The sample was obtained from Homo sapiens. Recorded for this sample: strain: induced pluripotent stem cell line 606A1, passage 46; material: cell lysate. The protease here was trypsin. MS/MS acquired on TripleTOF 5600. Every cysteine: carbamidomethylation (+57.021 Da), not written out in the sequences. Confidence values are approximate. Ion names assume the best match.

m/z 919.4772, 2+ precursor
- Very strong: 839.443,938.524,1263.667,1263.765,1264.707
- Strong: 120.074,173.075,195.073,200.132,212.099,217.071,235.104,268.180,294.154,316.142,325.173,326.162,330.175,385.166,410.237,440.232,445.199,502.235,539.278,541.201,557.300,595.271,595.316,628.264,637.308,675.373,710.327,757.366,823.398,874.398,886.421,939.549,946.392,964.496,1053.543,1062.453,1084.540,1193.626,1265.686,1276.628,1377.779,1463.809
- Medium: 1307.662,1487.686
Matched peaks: y5 = 595.32, y7 +PF = 839.44, y8 +V = 938.52, y9 +D = 1053.54, y11 +PI = 1263.67, y13 +SL = 1463.81, b5-H2O = 557.30
ID: NLFSLPIDVPFSGLYR
Confidence: 90%
Modified residues: none; Monoisotopic mass: 1836.9774 Da; Precursor error: -20.4 ppm; Share of listed intensity explained: 24%; Backbone bonds with an ion: 6 of 15; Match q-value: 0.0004; Protein's organism: Homo sapiens; Stretches of unproven order: N1-F3, S4-L5, P6-I7, P10-F11, S12-R16